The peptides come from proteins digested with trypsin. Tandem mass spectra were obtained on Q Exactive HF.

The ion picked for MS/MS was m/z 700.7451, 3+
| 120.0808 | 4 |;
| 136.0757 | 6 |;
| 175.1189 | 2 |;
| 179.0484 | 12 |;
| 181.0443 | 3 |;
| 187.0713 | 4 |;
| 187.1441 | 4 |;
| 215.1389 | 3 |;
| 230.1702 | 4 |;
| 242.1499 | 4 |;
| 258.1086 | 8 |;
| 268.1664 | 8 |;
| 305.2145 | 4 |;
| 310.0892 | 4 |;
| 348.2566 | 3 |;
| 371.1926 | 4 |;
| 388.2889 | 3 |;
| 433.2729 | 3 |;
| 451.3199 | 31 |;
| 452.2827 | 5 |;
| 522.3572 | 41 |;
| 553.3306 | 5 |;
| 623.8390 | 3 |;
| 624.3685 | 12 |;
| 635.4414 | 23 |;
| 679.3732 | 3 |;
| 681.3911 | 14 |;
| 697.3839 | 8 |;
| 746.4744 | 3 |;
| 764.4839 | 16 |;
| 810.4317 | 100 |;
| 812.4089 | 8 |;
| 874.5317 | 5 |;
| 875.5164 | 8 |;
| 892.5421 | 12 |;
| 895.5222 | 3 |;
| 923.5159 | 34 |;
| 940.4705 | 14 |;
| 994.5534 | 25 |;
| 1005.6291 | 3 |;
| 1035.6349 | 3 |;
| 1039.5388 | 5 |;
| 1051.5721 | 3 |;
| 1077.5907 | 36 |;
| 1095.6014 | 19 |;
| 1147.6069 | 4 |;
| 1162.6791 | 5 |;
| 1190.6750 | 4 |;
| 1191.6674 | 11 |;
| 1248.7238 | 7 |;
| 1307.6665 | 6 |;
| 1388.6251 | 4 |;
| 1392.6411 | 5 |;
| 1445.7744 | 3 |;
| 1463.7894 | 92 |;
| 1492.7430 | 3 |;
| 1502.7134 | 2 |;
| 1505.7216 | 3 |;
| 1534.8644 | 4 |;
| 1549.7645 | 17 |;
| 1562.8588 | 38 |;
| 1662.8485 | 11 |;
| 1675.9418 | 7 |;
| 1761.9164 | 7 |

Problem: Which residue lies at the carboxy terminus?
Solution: It is lysine (K).

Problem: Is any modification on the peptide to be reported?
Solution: Yes. Mods: a TMTpro tag on the N-terminus and a TMTpro tag on K14.

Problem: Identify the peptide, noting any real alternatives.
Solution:
1) [+304.2071]-FTAGEIATIQELAK[+304.2071] (confidence 0.99)

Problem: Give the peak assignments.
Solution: 120.0808 (immonium F), 187.0713 (int GE), 187.1441 (int TI-CO), 215.1389 (int TI), 242.1499 (int IQ), 258.1086 (int QE), 305.2145 (tag ion), 371.1926 (int IQE), 451.3199 (y1+), 452.2827 (b1+), 522.3572 (y2+), 553.3306 (b2+), 624.3685 (b3+), 635.4414 (y3+), 681.3911 (b4+), 746.4744 (y4-H2O+), 764.4839 (y4+), 810.4317 (b5+), 874.5317 (y5-H2O+), 875.5164 (y5-NH3+), 892.5421 (y5+), 895.5222 (a6+), 923.5159 (b6+), 994.5534 (b7+), 1005.6291 (y6+), 1077.5907 (b8-H2O+), 1095.6014 (b8+), 1190.6750 (b9-H2O+)

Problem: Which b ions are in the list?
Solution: b1, b2, b3, b4, b5, b6, b7 and b8.

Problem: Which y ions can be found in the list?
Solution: y1, y2, y3, y4, y5 and y6.

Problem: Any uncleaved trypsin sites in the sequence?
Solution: No.

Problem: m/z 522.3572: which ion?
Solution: At m/z 522.3572 the ion is y2+, which denotes the last 2 residues (AK), charge 1+.